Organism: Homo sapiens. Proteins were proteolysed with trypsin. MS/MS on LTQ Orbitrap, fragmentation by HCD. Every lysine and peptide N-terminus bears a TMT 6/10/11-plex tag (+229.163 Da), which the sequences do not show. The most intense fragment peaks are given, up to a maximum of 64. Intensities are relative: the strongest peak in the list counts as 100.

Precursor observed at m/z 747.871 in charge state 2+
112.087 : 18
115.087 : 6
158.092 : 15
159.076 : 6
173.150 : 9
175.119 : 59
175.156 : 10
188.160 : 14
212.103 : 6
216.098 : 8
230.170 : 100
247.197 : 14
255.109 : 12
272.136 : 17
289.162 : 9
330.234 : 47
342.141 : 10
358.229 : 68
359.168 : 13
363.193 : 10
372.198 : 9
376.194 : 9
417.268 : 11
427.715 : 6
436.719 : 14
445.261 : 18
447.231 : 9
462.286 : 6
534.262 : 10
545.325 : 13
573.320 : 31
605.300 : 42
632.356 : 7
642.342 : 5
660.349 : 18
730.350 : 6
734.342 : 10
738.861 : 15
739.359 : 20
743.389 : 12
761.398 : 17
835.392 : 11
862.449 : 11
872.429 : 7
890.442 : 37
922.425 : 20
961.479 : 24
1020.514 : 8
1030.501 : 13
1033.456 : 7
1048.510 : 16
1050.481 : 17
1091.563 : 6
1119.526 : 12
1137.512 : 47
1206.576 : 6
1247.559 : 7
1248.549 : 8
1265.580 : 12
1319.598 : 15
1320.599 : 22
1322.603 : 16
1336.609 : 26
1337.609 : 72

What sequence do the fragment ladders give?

The 2+ precursor ion, m/z 747.871, has neutral mass 1493.727 Da.

y series | from C-terminus | start H2O + H+ (19.018):
y1 175.119: +156.101 = R
y2 289.162: +114.043 = N
y3 376.194: +87.032 = S
y4 447.231: +71.037 = A
y5 534.262: +87.031 = S
y6 605.300: +71.038 = A
y7 734.342: +129.042 = E
y8 835.392: +101.050 = T
y9 922.425: +87.033 = S
y10 1050.481: +128.056 = Q
y11 1137.512: +87.031 = S
Gap from the last y ion to MH+: 357.22 = Q with the terminal +229.16

Take a proton (1.007) as the start and read the b series from the N-terminus:
b1 358.229: +357.222 = Q with the terminal +229.16
b2 445.261: +87.032 = S
b3 573.320: +128.059 = Q
b4 660.349: +87.029 = S
b5 761.398: +101.049 = T
b6 890.442: +129.044 = E
b7 961.479: +71.037 = A
b8 1048.510: +87.031 = S
b10 1206.576: +158.066 = a gap, perhaps A + S, or G + T
What is left from the last b ion to MH+ less water: 270.15 = a gap, perhaps N + R

This spectrum was matched to QSQSTEASASNR, which has a computed mass of 1493.727 Da.

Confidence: confident
Interpreted peaks: 112.09 immonium R-NH3, 158.09 y1-NH3, 159.08 int AS, 175.12 y1, 216.10 int SQ, 230.17 whole tag, 272.14 y2-NH3, 289.16 y2, 330.23 a1, 358.23 b1, 359.17 y3-NH3, 376.19 y3, 417.27 a2, 445.26 b2, 447.23 y4, 534.26 y5, 545.33 a3, 573.32 b3, 605.30 y6, 632.36 a4, 642.34 b4-H2O, 660.35 b4, 734.34 y7, 738.86 p-H2O²⁺, 739.36 p-NH3²⁺, 743.39 b5-H2O, 761.40 b5, 835.39 y8, 862.45 a6, 872.43 b6-H2O, 890.44 b6, 922.43 y9, 961.48 b7, 1020.51 a8, 1030.50 b8-H2O, 1033.46 y10-NH3, 1048.51 b8, 1050.48 y10, 1137.51 y11, 1206.58 b10